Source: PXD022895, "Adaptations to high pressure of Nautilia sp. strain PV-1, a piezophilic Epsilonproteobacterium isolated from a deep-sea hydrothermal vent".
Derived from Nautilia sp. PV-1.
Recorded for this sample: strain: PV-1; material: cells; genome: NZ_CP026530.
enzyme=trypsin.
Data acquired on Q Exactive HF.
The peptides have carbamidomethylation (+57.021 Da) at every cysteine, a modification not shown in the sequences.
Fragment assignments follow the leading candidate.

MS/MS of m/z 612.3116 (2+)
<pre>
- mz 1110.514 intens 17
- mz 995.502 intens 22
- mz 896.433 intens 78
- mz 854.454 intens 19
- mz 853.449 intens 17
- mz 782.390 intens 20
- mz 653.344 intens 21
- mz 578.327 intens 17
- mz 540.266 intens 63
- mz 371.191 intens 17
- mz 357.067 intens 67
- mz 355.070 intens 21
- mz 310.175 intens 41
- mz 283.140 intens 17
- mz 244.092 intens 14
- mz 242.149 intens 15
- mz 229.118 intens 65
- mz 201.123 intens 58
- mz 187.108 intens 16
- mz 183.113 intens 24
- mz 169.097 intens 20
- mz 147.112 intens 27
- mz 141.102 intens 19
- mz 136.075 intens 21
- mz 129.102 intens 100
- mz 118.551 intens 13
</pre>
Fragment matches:
  147.112 y1+ +K
  310.175 y2+ +Y
  540.266 y4+ +TE
  653.344 y5+ +L
  782.390 y6+ +E
  896.433 y7+ +N
  995.502 y8+ +V
  229.118 b2+ +LD
  129.102 y1-H2O+
  201.123 a2+
  244.092 internal-NE
  136.075 imm Y
Peptide candidates:
- LDVNELTEYK (0.99)
Chemical formula: C54H86N12O20 | Theoretical neutral mass: 1222.6081 Da | Precursor mass error: +0.4 ppm | Backbone bonds with an ion: 7 of 9 | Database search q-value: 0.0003 | Protein match: Large ribosomal subunit protein uL1 (rplA, B9L7J3) | Protein positions: 224-233 | Neutral mass: 1222.609 Da